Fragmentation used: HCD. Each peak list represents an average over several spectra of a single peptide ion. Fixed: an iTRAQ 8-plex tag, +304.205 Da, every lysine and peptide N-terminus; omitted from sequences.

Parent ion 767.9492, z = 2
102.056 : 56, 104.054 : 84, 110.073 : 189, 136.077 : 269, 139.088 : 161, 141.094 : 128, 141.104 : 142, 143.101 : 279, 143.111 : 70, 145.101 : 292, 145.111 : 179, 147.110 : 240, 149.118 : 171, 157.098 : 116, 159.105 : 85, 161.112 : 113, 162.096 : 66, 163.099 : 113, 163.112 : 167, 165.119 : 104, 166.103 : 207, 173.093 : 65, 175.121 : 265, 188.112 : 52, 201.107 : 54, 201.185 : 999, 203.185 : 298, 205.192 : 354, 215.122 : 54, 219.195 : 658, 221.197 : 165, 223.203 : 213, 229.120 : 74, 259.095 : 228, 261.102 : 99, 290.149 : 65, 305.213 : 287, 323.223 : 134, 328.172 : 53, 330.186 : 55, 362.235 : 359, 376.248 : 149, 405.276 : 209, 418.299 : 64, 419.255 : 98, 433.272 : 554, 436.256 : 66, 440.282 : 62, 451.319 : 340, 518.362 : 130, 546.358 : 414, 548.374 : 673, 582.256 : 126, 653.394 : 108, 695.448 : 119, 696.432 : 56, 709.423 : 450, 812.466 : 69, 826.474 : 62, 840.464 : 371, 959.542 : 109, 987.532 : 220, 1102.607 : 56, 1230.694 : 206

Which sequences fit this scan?
GALYMFPK (very strong, 99%)

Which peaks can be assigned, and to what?
Imm-M: 104.054
Imm-Y: 136.077
tag ion: 305.213
b1: 362.235
a2: 405.276
b2: 433.272
y1: 451.319
a3: 518.362
b3: 546.358
y2: 548.374
y3: 695.448
b4: 709.423
a5: 812.466
y4: 826.474
b5: 840.464
a6: 959.542
b6: 987.532